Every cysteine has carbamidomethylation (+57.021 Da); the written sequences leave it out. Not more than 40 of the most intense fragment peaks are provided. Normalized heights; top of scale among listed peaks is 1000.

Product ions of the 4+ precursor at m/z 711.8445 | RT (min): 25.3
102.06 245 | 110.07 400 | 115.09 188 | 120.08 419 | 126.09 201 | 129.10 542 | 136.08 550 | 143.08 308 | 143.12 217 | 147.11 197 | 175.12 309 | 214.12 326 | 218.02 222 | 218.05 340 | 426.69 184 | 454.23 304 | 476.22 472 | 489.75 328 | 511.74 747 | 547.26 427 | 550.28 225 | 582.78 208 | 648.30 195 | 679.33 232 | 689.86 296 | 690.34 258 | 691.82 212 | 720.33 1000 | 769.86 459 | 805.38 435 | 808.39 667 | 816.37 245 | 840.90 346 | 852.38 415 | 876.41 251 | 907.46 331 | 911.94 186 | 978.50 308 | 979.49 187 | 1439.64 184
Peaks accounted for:
* 147.11 = y1+ +K
* 550.28 = y4+ +HHE
* 679.33 = y5+ +E
* 816.37 = y6+ +H
* 648.30 = y11++
* 691.82 = y12++ +S
* 1439.64 = y13+ +G
* 720.33 = y13++
* 769.86 = y14++ +V
* 805.38 = y15++ +A
* 840.90 = y16++ +A
* 876.41 = y17++ +A
* 911.94 = y18++ +A
* 852.38 = b6+
* 426.69 = b6++
* 476.22 = b7++ +V
* 511.74 = b8++ +A
* 547.26 = b9++ +A
* 582.78 = b10++ +A
* 129.10 = y1-H2O+
* 115.09 = internal-AA-CO
* 143.08 = internal-AA
* 214.12 = internal-AAA
* 102.06 = Imm-E
* 110.07 = Imm-H
* 120.08 = Imm-F
Proposed peptides:
  HK[+86.0004]IEEEVAAAAAVGSGGFAFHEHHEK (0.99)
Mods: malonylation on K2; Molecular formula: C125H182N36O41; Monoisotopic mass: 2843.3263 Da; Precursor error: +7.9 ppm; Measured neutral mass: 2843.349 Da; Order taken from the database: H1-E6, G16-F20, H23-E25

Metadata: Sample from Zea mays. Conditions of this sample: strain: Qingnong-11; material: young leaves; time: four-leaf stage; setting: greenhouse, 25 °C; extract: anti-malonyllysine antibody enrichment of tryptic peptides. Digested with trypsin. Acquisition details: instrument Q Exactive Plus, fragmentation HCD.